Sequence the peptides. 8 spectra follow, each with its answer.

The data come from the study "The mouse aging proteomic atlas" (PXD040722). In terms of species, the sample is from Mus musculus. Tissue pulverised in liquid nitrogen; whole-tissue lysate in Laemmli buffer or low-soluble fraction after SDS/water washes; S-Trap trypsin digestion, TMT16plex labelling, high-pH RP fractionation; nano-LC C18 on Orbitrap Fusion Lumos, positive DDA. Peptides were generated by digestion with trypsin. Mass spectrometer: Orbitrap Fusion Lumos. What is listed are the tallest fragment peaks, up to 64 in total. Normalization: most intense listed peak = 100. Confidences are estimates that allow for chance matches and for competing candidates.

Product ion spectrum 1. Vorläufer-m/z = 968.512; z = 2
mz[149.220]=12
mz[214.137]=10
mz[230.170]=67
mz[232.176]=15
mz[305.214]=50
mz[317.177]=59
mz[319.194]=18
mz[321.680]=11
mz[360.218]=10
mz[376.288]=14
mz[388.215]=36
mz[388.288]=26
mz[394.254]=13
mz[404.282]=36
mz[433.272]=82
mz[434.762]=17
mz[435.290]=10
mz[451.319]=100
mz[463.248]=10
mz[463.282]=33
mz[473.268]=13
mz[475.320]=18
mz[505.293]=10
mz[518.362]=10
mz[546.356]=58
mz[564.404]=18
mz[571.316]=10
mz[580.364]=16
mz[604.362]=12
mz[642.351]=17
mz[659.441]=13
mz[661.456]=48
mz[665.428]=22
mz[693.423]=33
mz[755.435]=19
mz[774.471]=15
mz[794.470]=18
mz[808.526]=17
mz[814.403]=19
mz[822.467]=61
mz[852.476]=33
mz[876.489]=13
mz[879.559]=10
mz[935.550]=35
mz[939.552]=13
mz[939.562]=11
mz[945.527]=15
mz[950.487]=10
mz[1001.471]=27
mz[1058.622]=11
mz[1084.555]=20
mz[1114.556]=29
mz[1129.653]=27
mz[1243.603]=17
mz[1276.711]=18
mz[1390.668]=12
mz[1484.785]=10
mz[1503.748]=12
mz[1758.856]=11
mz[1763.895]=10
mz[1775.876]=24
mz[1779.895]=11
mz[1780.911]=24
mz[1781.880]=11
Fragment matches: intact tag = 305.214 | b1 = 433.272 | y1 = 451.319 | a2 = 518.362 | b2 = 546.356 | y2 = 580.364 | a3 = 665.428 | b3 = 693.423 | a4 = 794.470 | b4 = 822.467 | y5 = 852.476 | b5 = 935.550 | y6 = 1001.471 | b6 = 1084.555 | y7 = 1114.556 | y8 = 1243.603 | y9 = 1390.668 | y10 = 1503.748
Call: [+304.2071]-QLFELC[+45.9877]GTNEK[+304.2071]
Estimated confidence: very likely
Neutral mass: 1935.009 Da

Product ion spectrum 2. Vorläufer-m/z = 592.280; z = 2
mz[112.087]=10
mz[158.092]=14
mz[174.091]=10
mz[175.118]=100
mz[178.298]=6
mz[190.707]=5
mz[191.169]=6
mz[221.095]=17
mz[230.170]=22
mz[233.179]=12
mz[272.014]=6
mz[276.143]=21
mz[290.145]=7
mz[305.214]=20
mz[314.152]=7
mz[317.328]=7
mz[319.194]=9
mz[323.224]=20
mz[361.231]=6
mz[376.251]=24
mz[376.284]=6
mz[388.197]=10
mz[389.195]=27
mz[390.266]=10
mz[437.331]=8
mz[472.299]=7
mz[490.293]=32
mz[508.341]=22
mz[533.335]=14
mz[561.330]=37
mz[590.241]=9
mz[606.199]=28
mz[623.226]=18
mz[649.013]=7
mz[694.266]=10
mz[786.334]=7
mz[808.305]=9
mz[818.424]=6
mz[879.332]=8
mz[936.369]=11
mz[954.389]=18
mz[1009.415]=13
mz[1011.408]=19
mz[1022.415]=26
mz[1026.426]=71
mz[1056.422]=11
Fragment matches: immonium R-NH3 = 112.087 | y1-NH3 = 158.092 | y1 = 175.118 | y2 = 290.145 | intact tag = 305.214 | b1 = 376.251 | b2 = 490.293 | a3 = 533.335 | b3 = 561.330 | y5-NH3 = 606.199 | y5 = 623.226 | y6 = 694.266 | y7 = 808.305
Call: [+304.2071]-ANAPSC[+45.9877]DR
Estimated confidence: very likely
Neutral mass: 1182.545 Da

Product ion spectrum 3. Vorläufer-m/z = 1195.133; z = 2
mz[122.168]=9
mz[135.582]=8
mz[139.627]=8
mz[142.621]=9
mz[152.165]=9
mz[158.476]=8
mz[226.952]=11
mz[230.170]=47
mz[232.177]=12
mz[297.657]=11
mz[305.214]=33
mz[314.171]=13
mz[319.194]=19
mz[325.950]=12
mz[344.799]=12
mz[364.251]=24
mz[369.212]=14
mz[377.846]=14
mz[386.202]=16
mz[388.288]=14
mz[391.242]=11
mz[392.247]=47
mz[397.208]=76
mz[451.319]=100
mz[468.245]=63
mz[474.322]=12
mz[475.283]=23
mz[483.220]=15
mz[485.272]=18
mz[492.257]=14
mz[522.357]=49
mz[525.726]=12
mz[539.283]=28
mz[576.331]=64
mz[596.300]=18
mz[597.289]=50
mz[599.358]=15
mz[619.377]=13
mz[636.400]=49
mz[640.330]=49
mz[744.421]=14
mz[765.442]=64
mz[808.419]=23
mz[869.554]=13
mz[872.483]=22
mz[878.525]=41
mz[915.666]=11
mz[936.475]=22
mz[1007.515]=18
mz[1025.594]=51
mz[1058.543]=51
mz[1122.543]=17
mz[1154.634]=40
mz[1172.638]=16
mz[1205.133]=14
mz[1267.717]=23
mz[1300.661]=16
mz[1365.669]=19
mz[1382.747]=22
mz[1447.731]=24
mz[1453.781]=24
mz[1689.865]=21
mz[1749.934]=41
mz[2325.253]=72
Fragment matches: intact tag = 305.214 | a1 = 364.251 | b1 = 392.247 | y1 = 451.319 | b2-CH4SO = 475.283 | internal PAQAD = 483.220 | y2 = 522.357 | b2 = 539.283 | b3-CH4SO = 576.331 | internal PAQADL = 596.300 | y3-NH3 = 619.377 | y3 = 636.400 | b3 = 640.330 | b5-CH4SO = 744.421 | y4 = 765.442 | b5 = 808.419 | b6-CH4SO = 872.483 | y5 = 878.525 | b6 = 936.475 | b7 = 1007.515 | y6 = 1025.594 | b8-CH4SO = 1058.543 | b8 = 1122.543 | y7 = 1154.634 | y8 = 1267.717 | b10-CH4SO = 1300.661 | y9 = 1382.747 | b11-CH4SO = 1447.731 | y10 = 1453.781 | b13-CH4SO = 1689.865 | y13 = 1749.934
Call: (tmtpro)-SM(ox)TPAQADLEFLENAK(tmtpro)
Estimated confidence: near certain
Share of listed intensity explained: 61%
Neutral mass: 2388.251 Da

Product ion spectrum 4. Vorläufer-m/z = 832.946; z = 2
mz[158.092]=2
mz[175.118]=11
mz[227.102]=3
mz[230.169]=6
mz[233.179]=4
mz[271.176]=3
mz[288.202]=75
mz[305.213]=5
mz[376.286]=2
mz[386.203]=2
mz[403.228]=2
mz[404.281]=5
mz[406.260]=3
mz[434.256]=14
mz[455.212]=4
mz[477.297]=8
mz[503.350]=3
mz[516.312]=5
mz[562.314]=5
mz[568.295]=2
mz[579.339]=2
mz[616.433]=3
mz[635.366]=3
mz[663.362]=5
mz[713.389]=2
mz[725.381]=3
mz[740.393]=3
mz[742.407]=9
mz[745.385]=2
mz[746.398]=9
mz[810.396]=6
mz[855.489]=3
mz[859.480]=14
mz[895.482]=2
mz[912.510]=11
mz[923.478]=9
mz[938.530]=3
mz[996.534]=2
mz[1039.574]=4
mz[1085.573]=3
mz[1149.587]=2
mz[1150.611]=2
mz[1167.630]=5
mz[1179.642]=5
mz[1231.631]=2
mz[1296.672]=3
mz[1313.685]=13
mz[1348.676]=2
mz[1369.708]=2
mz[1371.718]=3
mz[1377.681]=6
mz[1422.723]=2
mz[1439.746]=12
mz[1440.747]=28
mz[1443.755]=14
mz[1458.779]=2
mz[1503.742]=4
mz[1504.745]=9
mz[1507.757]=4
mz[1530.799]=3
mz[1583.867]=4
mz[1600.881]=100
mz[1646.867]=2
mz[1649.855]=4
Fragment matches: y1-NH3 = 158.092 | y1 = 175.118 | y2-NH3 = 271.176 | y2 = 288.202 | intact tag = 305.213 | y3-NH3 = 386.203 | y3 = 403.228 | a1 = 406.260 | b1 = 434.256 | internal PELD = 455.212 | y4 = 516.312 | b2 = 562.314 | internal PELDL = 568.295 | a3 = 635.366 | b3 = 663.362 | y6-NH3 = 725.381 | y6 = 742.407 | b4-CH4SO = 746.398 | b4 = 810.396 | y7 = 855.489 | b5-CH4SO = 859.480 | a5 = 895.482 | b5 = 923.478 | y8-CH4SO = 938.530 | y9-CH4SO = 1039.574 | b7-CH4SO = 1085.573 | y10-CH4SO = 1167.630 | y10 = 1231.631 | b9-CH4SO = 1313.685 | b9 = 1377.681
Call: (tmtpro)-EQTM(ox)LPELDLR
Estimated confidence: near certain
Share of listed intensity explained: 47%
Neutral mass: 1663.877 Da

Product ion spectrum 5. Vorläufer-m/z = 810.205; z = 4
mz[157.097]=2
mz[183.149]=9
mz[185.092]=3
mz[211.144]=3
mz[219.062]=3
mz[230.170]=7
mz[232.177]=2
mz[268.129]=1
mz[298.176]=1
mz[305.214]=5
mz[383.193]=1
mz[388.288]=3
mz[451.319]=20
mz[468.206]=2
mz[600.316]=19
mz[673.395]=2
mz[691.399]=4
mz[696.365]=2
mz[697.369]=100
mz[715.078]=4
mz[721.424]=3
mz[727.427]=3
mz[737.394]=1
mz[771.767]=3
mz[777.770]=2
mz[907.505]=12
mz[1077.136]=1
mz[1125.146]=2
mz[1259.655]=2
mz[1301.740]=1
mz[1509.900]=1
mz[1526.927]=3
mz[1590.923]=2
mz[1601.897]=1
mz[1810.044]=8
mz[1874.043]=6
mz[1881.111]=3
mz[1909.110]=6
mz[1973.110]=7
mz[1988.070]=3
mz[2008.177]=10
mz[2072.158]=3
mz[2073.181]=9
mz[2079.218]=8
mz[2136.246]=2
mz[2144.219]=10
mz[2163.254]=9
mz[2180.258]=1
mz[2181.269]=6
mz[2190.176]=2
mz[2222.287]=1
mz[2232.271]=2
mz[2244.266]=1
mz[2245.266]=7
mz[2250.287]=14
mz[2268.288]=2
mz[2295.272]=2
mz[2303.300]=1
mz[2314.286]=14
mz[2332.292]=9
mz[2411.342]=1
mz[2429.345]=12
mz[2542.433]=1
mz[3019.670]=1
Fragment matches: internal SP-CO = 157.097 | internal PL-CO = 183.149 | internal SP = 185.092 | internal PL = 211.144 | internal SPL = 298.176 | intact tag = 305.214 | internal PGEV = 383.193 | y1 = 451.319 | y2 = 600.316 | b3-CH4SO = 673.395 | b14^3 = 691.399 | y3 = 697.369 | b15^3 = 715.078 | b3 = 737.394 | b17^3 = 777.770 | y5 = 907.505 | b9-CH4SO = 1526.927 | b9 = 1590.923 | b12-CH4SO = 1810.044 | b12 = 1874.043 | b13-CH4SO = 1909.110 | b13 = 1973.110 | b14-CH4SO = 2008.177 | b15-CH4SO = 2079.218 | b16-CH4SO = 2180.258 | y16-H2O = 2232.271 | b16 = 2244.266 | y16 = 2250.287 | b17-NH3 = 2314.286 | b18-NH3 = 2411.342
Call: [+304.2071]-M[+15.9949]ERPGPGIK[+304.2071]PGEVVATSPLPC[+45.9877]K[+304.2071]
Estimated confidence: very likely
Neutral mass: 3236.791 Da

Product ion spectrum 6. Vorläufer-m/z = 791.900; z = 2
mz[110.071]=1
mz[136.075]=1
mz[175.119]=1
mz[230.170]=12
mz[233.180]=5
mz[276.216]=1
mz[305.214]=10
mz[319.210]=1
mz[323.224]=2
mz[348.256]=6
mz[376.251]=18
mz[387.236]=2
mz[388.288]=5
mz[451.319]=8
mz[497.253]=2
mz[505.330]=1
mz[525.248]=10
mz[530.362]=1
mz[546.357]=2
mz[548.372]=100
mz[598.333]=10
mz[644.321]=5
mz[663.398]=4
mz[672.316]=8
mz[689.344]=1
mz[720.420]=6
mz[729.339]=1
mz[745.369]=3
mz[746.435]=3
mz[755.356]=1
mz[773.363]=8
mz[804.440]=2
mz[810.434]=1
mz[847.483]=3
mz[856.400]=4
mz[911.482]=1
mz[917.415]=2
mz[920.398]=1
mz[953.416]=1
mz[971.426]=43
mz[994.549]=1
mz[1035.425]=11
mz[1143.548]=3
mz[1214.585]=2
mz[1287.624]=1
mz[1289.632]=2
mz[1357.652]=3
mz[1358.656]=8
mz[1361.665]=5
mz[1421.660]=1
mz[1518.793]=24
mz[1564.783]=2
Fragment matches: intact tag = 305.214 | a1 = 348.256 | b1 = 376.251 | y1 = 451.319 | a2 = 497.253 | b2 = 525.248 | y2-H2O = 530.362 | y2 = 548.372 | a3 = 644.321 | y3 = 663.398 | b3 = 672.316 | a4 = 745.369 | y4-CH4SO = 746.435 | b4-H2O = 755.356 | b4 = 773.363 | y4 = 810.434 | y5-CH4SO = 847.483 | b5-CH4SO = 856.400 | y5 = 911.482 | b5 = 920.398 | b6-CH4SO = 971.426 | y6-CH4SO = 994.549 | b6 = 1035.425 | y7-CH4SO = 1143.548
Call: [+304.2071]-AC[+45.9877]FTM[+15.9949]DPK[+304.2071]
Estimated confidence: very likely
Neutral mass: 1581.785 Da

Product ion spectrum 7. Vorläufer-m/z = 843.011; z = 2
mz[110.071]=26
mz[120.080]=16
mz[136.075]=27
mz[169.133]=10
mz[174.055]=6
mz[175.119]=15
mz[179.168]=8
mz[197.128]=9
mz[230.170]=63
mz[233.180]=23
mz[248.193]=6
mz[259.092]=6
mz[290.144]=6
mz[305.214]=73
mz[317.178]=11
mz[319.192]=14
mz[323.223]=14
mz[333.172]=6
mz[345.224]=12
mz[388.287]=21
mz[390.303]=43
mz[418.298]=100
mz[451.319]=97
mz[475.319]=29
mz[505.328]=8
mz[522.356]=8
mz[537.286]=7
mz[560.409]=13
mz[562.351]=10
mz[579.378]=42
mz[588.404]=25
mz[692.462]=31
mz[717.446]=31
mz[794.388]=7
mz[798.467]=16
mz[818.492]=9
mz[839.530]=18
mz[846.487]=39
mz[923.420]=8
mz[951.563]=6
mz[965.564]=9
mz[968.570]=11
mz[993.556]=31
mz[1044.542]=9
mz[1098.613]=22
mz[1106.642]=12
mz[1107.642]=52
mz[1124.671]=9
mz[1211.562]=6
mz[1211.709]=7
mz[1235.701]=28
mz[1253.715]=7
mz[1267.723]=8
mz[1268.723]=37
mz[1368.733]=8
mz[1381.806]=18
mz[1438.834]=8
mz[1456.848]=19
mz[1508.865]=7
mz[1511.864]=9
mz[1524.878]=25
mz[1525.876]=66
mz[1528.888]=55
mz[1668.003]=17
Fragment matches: immonium F = 120.080 | internal EE = 259.092 | intact tag = 305.214 | a1 = 390.303 | b1 = 418.298 | y1 = 451.319 | b2 = 475.319 | a3 = 560.409 | y2-NH3 = 562.351 | y2 = 579.378 | b3 = 588.404 | y3 = 692.462 | b4 = 717.446 | a5 = 818.492 | y4 = 839.530 | b5 = 846.487 | a6 = 965.564 | y5 = 968.570 | b6 = 993.556 | b7 = 1106.642 | y8 = 1267.723
Call: (tmtpro)-LGLEEFLQK(tmtpro)
Estimated confidence: near certain
Share of listed intensity explained: 47%
Neutral mass: 1684.007 Da

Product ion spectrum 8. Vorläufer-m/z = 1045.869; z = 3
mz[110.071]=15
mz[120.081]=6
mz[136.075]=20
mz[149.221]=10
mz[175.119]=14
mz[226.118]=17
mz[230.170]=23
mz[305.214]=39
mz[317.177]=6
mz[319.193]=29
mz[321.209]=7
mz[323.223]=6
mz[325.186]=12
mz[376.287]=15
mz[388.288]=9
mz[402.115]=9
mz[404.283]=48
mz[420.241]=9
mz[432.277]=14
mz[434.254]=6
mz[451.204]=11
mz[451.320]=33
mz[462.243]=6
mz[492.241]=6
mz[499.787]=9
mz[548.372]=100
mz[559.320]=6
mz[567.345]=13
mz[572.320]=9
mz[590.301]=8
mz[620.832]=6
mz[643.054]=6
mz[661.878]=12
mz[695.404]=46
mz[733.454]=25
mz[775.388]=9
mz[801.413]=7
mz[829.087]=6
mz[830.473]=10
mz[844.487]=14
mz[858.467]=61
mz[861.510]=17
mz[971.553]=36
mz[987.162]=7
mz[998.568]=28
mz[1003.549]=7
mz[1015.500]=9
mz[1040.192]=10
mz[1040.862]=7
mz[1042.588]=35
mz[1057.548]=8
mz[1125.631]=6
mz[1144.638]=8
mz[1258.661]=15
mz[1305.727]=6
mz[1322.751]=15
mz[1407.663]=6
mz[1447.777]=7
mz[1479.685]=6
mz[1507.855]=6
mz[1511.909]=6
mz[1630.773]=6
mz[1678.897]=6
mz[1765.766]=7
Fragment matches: immonium H = 110.071 | immonium F = 120.081 | immonium Y = 136.075 | internal PQ = 226.118 | intact tag = 305.214 | internal PQV = 325.186 | a1 = 376.287 | b1 = 404.283 | internal HQGQ = 451.204 | y1 = 451.320 | internal PQVH = 462.243 | y6^2 = 499.787 | y2 = 548.372 | b2 = 567.345 | internal PQVHQ = 590.301 | y9^2 = 661.878 | b3 = 695.404 | y4 = 733.454 | a4 = 830.473 | y5-NH3 = 844.487 | b4 = 858.467 | y5 = 861.510 | b5 = 971.553 | y6 = 998.568 | p-NH3^3 = 1040.192 | b6 = 1042.588 | b7-H2O = 1125.631 | b8 = 1258.661 | y9-NH3 = 1305.727 | y9 = 1322.751 | b9 = 1407.663
Call: [+304.2071]-VYQYLATDC[+45.9877]ASTFPQVHQGQPK[+304.2071]
Estimated confidence: very likely
Neutral mass: 3134.585 Da